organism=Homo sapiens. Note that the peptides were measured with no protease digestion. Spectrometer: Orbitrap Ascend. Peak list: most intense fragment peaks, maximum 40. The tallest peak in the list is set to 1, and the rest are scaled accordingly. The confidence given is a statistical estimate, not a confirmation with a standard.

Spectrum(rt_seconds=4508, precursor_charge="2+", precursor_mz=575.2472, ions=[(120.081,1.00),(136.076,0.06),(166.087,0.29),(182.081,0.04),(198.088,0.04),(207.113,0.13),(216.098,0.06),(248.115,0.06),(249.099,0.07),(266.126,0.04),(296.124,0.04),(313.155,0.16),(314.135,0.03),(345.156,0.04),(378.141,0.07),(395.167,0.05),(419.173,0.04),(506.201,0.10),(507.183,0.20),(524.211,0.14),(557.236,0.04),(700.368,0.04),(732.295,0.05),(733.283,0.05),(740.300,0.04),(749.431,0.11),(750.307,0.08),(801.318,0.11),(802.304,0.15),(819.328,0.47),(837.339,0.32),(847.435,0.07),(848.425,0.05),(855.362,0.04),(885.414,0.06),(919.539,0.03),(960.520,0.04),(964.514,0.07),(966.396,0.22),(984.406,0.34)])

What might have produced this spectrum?
QHEEPESFF
P(correct): 99%

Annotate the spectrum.
120.08 is imm. F | 166.09 is y1 | 248.12 is b2-18 | 249.10 is b2-17 | 266.13 is b2 | 296.12 is int(PES-18) | 313.16 is y2 | 314.14 is int(PES) | 378.14 is b3-17 | 395.17 is b3 | 419.17 is b7^2+ | 506.20 is b4-18 | 507.18 is b4-17 | 524.21 is b4 | 732.30 is b6-18 | 733.28 is b6-17 | 750.31 is b6 | 819.33 is b7-18 | 837.34 is b7 | 966.40 is b8-18 | 984.41 is b8

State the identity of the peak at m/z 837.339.
For m/z 837.339, the assignment is b7: the first 7 residues (QHEEPES), charge 1+.

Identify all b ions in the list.
b2, b3, b4, b6, b7 and b8.

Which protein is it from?
Protein SET (SET, Q01105), residues 195 to 203; the same sequence is also encoded elsewhere (other genes: 1).

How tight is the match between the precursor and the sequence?
The m/z should be 575.2460 in theory, so the error is +2.1 ppm.